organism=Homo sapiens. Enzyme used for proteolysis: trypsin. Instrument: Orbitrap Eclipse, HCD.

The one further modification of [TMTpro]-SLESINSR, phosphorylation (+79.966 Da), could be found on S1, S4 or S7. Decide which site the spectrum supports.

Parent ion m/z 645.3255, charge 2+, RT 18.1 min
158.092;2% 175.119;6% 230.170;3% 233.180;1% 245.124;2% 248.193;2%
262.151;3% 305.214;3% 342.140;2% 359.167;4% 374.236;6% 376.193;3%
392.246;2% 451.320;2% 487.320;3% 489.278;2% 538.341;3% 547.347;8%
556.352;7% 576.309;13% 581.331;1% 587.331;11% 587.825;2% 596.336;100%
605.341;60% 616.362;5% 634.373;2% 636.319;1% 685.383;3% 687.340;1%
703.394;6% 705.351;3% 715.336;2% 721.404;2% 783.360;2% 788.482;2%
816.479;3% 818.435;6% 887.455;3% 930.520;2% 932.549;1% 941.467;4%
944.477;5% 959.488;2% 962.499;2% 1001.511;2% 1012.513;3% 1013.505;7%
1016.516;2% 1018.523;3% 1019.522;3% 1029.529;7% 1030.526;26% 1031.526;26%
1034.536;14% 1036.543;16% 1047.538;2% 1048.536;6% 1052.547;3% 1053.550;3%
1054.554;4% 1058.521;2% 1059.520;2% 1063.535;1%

The site that agrees with y5 at 576.309, y6 at 705.351 and y7 at 818.435 is S1 and not S4. Take y2 at 262.151, y5 at 576.309 and y7 at 818.435: this evidence fits S1 and not S7. S1 is the modified position, so the peptide reads [TMTpro]-S[Phospho]LESINSR.

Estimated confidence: 99%
Annotation: {"y1-NH3": 158.092, "y1": 175.119, "y2-NH3": 245.124, "y2": 262.151, "intact tag": 305.214, "y3-NH3": 359.167, "y3": 376.193, "b2-H3PO4": 487.320, "y4": 489.278, "y5": 576.309, "p-H3PO4++": 596.336, "b3-H3PO4": 616.362, "p-H2O++": 636.319, "y6-H2O": 687.340, "b4-H3PO4": 703.394, "y6": 705.351, "b4-H2O": 783.360, "b5-H3PO4": 816.479, "y7": 818.435, "b6-H3PO4": 930.520}